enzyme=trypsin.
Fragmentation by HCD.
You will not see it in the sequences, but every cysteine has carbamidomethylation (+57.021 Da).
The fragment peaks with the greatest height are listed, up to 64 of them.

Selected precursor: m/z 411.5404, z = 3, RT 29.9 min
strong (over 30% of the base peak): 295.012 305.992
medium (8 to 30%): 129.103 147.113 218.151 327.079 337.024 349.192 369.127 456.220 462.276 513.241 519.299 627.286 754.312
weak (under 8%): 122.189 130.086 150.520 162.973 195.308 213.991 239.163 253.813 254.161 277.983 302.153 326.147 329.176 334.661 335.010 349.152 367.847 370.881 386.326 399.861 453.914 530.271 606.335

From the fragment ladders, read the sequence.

Neutral precursor mass: 1231.599 Da, from m/z 411.5404 at charge 3+.

Starting from water plus a proton (19.018), the y series reads from the C-terminus:
y1 147.113: +128.095 = K
y2 218.151: +71.038 = A
y3 349.192: +131.041 = M
y4 462.276: +113.084 = L/I
y5 519.299: +57.023 = G
y6 606.335: +87.036 = S
Remaining mass between the last y ion and MH+: 626.27 = residues not identified by this step

b ladder from the N-terminus, baseline proton = 1.007:
b2 254.161: +253.154 = possibly P + R (order not shown)
b4 456.220: +202.059 = possibly A + M, or D + S (order not shown)
b5 513.241: +57.021 = G
b6 627.286: +114.045 = N

Together the steps give [253.154][202.059]GNSGLMAK, with each open stretch written as its mass. Read L as L or I.

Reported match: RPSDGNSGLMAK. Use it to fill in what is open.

253.154: RP, 253.154 by calculation
202.059: SD, 202.059 by calculation
Whole peptide: calculated 1231.598 Da, measured 1231.599.

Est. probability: 99%
Annotation:
| m/z | ion |
|---|---|
| 349.192 | y3+ |
| 456.220 | b4+ |
| 513.241 | b5+ |
| 754.312 | b8-NH3+ |
| 519.299 | y5+ |
| 627.286 | b6+ |
| 129.103 | y1-H2O+ |
| 218.151 | y2+ |
| 147.113 | y1+ |
| 462.276 | y4+ |
| 606.335 | y6+ |
| 254.161 | b2+ |
| 130.086 | y1-NH3+ |
| 349.152 | b7-NH3++ |
| 302.153 | internal GLM |